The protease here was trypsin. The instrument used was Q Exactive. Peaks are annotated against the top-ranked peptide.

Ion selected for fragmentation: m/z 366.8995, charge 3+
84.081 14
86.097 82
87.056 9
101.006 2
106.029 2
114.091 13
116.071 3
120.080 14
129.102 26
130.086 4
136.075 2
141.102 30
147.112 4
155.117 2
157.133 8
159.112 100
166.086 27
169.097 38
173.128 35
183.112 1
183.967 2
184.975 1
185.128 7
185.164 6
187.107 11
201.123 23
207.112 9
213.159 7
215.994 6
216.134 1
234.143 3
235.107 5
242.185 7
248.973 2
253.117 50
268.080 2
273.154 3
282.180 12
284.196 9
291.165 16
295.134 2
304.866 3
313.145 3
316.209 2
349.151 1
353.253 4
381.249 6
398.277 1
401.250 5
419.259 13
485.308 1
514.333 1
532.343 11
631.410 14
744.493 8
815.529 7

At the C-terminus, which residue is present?
Lysine (K).

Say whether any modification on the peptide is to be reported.
No, nothing to report.

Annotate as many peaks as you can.
y1 +K	147.11
y2 +S	234.14
y3 +G	291.17
y4 +K	419.26
y5 +I	532.34
y6 +V	631.41
y6 2+	316.21
y7 +I	744.49
y8 +A	815.53
y9 3+ +P	304.87
b2 +SV	187.11
y1-H2O	129.10
y1-NH3	130.09
y2-H2O	216.13
y3-H2O	273.15
y4-H2O	401.25
y5-H2O	514.33
b2-H2O	169.10
a2	159.11
internal-AI-CO	157.13
internal-AI	185.13
internal-IV-CO	185.16
internal-IV	213.16
internal-IK	242.19
internal-PAI	282.18
internal-AIV	284.20
internal-VPAI	381.25
internal-VIKG	398.28
immonium K-NH3	84.08
immonium L/I	86.10

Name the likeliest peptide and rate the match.
1) SVPAIVIKGSK: 99%